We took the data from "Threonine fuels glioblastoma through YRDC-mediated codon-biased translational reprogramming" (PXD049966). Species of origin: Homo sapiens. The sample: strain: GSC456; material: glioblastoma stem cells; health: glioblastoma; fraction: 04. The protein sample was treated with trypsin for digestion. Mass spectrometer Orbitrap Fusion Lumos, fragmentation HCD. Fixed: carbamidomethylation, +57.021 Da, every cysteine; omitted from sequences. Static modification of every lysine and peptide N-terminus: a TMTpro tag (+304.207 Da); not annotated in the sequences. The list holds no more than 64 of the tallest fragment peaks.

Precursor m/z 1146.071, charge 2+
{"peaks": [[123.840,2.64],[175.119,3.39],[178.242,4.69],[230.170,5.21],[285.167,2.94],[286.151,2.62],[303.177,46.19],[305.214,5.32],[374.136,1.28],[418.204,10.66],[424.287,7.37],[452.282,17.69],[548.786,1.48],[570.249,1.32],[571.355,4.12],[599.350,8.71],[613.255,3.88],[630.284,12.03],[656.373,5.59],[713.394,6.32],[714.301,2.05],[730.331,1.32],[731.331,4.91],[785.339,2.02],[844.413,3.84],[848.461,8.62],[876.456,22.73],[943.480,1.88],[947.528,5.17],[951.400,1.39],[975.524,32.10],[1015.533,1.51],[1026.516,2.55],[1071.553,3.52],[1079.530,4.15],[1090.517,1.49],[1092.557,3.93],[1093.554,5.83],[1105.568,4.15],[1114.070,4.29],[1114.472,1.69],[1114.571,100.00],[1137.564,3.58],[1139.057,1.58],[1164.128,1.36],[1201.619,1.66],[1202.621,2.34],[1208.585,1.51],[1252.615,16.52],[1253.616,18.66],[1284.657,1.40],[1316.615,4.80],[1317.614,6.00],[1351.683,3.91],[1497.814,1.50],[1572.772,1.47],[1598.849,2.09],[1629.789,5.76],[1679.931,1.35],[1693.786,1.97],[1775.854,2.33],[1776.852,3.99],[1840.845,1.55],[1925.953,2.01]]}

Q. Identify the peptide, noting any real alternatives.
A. FFGGYVPEM(ox)VLTPDDQR - 0.99

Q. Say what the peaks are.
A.
mz,ion
175.119,y1 +R
303.177,y2 +Q
418.204,y3 +D
630.284,y5 +PD
731.331,y6 +T
844.413,y7 +L
943.480,y8 +V
1090.517,y9 +M(ox)
1316.615,y11 +PE
452.282,b1 +F
599.350,b2 +F
656.373,b3 +G
713.394,b4 +G
876.456,b5 +Y
975.524,b6 +V
1201.619,b8 +PE
285.167,y2-H2O
286.151,y2-NH3
613.255,y5-NH3
714.301,y6-NH3
1026.516,y9-CH4SO
1252.615,y11-CH4SO
1351.683,y12-CH4SO
1775.854,y16-CH4SO
1284.657,b9-CH4SO
424.287,a1
571.355,a2
848.461,a5
947.528,a6
1114.070,precursor-CH4SO²⁺
1137.564,precursor-NH3²⁺
374.136,PEM(ox) internal
305.214,cleaved tag
1202.621,b8 iso1
1253.616,y11-CH4SO iso1
1317.614,y11 iso1
1776.852,y16-CH4SO iso1

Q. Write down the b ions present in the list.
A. b1, b2, b3, b4, b5, b6 and b8.

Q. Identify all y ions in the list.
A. y1, y2, y3, y5, y6, y7, y8, y9 and y11.

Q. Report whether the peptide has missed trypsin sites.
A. None.